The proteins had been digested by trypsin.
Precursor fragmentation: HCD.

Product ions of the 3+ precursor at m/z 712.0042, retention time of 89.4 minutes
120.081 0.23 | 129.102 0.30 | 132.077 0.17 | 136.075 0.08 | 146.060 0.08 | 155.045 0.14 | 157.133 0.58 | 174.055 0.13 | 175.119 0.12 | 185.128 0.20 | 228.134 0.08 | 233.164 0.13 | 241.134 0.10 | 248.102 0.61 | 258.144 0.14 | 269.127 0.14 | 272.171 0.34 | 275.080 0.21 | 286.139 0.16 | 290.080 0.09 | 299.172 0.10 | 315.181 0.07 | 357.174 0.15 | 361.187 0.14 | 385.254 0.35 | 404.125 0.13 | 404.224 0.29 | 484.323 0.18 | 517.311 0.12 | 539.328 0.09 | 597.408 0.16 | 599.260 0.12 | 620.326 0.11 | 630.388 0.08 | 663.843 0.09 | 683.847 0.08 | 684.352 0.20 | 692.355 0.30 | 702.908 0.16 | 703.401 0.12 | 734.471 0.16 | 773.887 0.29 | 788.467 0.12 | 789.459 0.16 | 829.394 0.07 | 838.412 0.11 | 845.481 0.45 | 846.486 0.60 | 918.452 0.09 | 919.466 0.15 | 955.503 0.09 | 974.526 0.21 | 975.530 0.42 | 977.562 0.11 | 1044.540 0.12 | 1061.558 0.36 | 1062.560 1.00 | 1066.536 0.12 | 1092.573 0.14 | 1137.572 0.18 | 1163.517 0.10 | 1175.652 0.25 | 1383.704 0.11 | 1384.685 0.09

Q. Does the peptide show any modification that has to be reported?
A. Yes. Mods: carbamidomethylation on C4.

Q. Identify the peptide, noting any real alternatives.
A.
  AINC[Carbamidomethyl]EYGSFDNEHLVLPR (prob. 99%)

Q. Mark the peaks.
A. 846.486 is y7-17; 157.133 is a2; 385.254 is y3; 272.171 is y2; 692.355 is y12(2+); 773.887 is y13(2+); 120.081 is immonium F; 185.128 is b2; 484.323 is y4; 597.408 is y5; 734.471 is y6; 1092.573 is y9; 404.125 is int(NC[Carbamidomethyl]E); 175.119 is y1; 1383.704 is y12; 620.326 is y10(2+); 977.562 is y8; 838.412 is y14(2+); 299.172 is b3; 663.843 is y11(2+); 136.075 is immonium Y; 683.847 is y12-17(2+); 829.394 is y14-18(2+)

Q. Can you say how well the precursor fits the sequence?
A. The calculated m/z comes out at 712.0056, for an error of -2.0 ppm.